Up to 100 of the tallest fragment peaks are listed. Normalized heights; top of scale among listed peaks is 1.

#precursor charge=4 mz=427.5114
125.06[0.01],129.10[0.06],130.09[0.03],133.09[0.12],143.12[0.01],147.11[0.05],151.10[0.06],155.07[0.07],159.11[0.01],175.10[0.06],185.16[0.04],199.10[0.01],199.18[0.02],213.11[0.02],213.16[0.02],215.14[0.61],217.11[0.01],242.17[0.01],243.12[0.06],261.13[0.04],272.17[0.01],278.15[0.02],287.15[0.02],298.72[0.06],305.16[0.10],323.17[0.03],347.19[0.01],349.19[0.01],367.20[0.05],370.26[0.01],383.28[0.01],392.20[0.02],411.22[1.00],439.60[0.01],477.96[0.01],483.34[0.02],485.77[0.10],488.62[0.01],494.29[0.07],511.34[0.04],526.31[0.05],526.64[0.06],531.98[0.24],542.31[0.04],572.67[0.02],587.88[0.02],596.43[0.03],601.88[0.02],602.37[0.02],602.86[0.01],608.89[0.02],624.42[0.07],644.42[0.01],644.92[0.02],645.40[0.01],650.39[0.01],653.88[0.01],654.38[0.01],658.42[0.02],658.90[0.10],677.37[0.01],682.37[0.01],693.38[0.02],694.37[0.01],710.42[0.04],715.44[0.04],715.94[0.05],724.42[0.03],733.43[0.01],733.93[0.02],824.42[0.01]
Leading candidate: ILRQLIHRSVVNMK
ID confidence: near certain
Mods: none | Error: +1.6 ppm | Matched intensity: 25% | Bond coverage: 11 of 13 | Protein's organism: Homo sapiens | Precursor neutral mass: 1706.016 Da
Peak identities: 147.11: y_1; 278.15: y_2; 392.20: y_3; 677.37: y_6; 485.77: y_8^2; 542.31: y_9^2; 494.29: y_12^3; 531.98: y_13^3; 383.28: b_3; 511.34: b_4; 624.42: b_5; 608.89: b_10^2; 658.42: b_11^2; 715.44: b_12^2; 129.10: y_1-H2O; 130.09: y_1-NH3; 653.88: y_11-H2O^2; 199.18: a_2; 483.34: a_4; 596.43: a_5; 715.94: b_12^2+i

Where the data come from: The sample was prepared from Homo sapiens. Recorded for this sample: strain: U2OS; treatment: untreated; time: 0 h; extract: His10-SUMO-2 conjugate purification (denaturing). Digestion protease: trypsin. The data were collected using HCD fragmentation.